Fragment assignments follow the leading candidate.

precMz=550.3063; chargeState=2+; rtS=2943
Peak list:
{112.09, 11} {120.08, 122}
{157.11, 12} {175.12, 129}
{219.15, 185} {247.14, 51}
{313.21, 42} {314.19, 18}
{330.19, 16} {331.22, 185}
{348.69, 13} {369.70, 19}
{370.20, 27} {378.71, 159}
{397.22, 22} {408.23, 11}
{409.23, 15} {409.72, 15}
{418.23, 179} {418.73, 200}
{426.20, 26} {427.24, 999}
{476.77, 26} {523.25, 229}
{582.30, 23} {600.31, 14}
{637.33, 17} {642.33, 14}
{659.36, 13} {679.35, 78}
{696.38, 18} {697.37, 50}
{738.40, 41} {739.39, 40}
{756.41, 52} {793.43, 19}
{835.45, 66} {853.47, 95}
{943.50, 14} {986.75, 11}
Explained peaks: 175.12 -> y1 +R, 331.22 -> y2 +R, 659.36 -> y5 +NVD, 330.19 -> y5++, 756.41 -> y6 +P, 378.71 -> y6++, 853.47 -> y7 +P, 427.24 -> y7++, 476.77 -> y8++ +V, 247.14 -> b2 +FV, 157.11 -> y1-H2O, 313.21 -> y2-H2O, 314.19 -> y2-NH3, 642.33 -> y5-NH3, 738.40 -> y6-H2O, 739.39 -> y6-NH3, 369.70 -> y6-H2O++, 370.20 -> y6-NH3++, 835.45 -> y7-H2O, 418.23 -> y7-H2O++, 418.73 -> y7-NH3++, 219.15 -> a2, 408.23 -> internal-VPPN, 426.20 -> internal-PNVD, 523.25 -> internal-PPNVD, 582.30 -> internal-PNVDR, 679.35 -> internal-PPNVDR, 112.09 -> Imm-R-NH3, 120.08 -> Imm-F
Putative peptide: FVPPNVDRR
Probability correct: 99%
Next best: none in contention
Molecular formula: C49H78N16O13
Bond coverage: 6 of 8
Protein: Leucine-rich repeat and fibronectin type-III domain-containing protein 4 (LRFN4, Q6PJG9)
Protein positions: 41-49

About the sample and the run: Biological source: Homo sapiens. For these spectra the fragmentation method was HCD.